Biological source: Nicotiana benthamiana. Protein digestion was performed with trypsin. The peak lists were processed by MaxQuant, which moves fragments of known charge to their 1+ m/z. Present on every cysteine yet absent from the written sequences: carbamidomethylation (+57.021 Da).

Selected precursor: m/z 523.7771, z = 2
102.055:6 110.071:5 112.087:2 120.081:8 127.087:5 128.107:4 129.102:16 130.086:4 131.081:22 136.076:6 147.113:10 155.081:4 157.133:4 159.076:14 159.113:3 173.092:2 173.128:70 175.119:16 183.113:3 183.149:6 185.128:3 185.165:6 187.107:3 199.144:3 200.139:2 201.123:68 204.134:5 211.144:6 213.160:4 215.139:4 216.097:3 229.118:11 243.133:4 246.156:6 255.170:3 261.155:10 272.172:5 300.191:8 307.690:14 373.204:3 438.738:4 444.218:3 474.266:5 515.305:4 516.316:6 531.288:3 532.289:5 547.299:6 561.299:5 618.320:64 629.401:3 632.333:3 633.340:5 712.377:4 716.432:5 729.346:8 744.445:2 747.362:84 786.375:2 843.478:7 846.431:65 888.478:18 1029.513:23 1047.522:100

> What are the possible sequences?
SLVEGSGLER
Confidence in the match: 99%

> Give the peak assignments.
102.055 [imm(E)], 112.087 [imm(R-NH3)], 173.128 [a2], 175.119 [y1], 183.113 [b2-H2O], 185.165 [int. LV-CO], 201.123 [b2], 213.160 [int. LV], 215.139 [int. LE-CO], 229.118 [int. VE], 243.133 [int. LE], 300.191 [b3], 474.266 [y4], 561.299 [y5], 618.320 [y6], 729.346 [y7-H2O], 747.362 [y7], 846.431 [y8]

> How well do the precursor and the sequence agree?
Since the calculated m/z is 523.7775, the error works out to -0.7 ppm.

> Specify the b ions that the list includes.
b2 and b3.

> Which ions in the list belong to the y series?
y1, y4, y5, y6, y7 and y8.